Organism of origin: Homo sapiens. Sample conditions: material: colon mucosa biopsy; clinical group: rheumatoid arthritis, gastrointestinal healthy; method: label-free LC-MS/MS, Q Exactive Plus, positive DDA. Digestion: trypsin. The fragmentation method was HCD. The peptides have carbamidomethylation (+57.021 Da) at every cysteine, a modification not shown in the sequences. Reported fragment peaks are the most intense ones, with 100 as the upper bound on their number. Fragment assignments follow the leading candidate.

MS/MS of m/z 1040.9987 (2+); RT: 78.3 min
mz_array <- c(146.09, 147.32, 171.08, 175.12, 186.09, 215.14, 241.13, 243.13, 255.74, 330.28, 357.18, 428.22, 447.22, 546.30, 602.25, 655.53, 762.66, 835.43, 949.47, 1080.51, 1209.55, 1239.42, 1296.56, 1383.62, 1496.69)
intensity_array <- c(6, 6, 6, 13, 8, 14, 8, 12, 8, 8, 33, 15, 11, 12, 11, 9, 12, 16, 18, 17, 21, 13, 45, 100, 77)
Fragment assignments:
y1 175.12
int. NA 186.09
a2 215.14
b2 243.13
b3 357.18
b4 428.22
y4 447.22
y5 546.30
y8 835.43
y9 949.47
y10 1080.51
y11 1209.55
y12 1296.56
y13 1383.62
y14 1496.69
Proposed peptide: LENAR(cit)LSSEMNTSTVNSAR (99%)
Mods: citrullination on R5
Mass error: -1.3 ppm
Matched intensity: 83%
Protein: Lamin-B1 (LMNB1, P20700)
Protein's organism: Homo sapiens
Neutral mass: 2079.983 Da